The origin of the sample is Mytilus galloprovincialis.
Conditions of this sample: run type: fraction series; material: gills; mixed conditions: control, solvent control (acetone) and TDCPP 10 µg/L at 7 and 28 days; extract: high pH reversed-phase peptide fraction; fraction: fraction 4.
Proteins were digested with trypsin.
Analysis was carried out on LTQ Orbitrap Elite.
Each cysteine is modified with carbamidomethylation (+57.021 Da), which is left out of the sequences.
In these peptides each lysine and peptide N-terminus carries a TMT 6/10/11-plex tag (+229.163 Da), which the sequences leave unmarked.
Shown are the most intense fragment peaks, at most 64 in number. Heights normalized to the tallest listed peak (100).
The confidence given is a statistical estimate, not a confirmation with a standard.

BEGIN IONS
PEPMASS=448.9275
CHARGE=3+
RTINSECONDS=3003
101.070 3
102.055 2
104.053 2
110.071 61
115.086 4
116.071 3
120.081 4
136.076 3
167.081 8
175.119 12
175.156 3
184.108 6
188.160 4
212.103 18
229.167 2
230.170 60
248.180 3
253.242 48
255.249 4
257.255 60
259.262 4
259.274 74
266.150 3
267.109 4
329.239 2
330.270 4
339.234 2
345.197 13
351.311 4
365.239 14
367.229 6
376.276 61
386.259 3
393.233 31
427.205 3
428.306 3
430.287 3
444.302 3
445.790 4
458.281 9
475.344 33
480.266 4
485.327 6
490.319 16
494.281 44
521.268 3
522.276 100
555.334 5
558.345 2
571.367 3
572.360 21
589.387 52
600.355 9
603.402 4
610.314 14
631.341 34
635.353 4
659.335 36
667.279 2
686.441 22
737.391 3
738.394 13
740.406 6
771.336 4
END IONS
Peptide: YEHPNVK (0.99)
Elemental formula: C56[13C]8H99N13[15N]2O16 | Theoretical neutral mass: 1343.7603 Da | Precursor error: +0.3 ppm | Intensity explained: 60% | Backbone bonds with an ion: 6 of 6 | Observed mass: 1343.761 Da
What each peak is:
102.055: Imm-E
110.071: Imm-H
136.076: Imm-Y
184.108: int(PN-CO)
212.103: int(PN)
230.170: intact tag
267.109: int(EH)
365.239: a1
376.276: y1
393.233: b1
427.205: b5-NH3++
475.344: y2
494.281: a2
522.276: b2
572.360: y3-NH3
589.387: y3
631.341: a3
659.335: b3
686.441: y4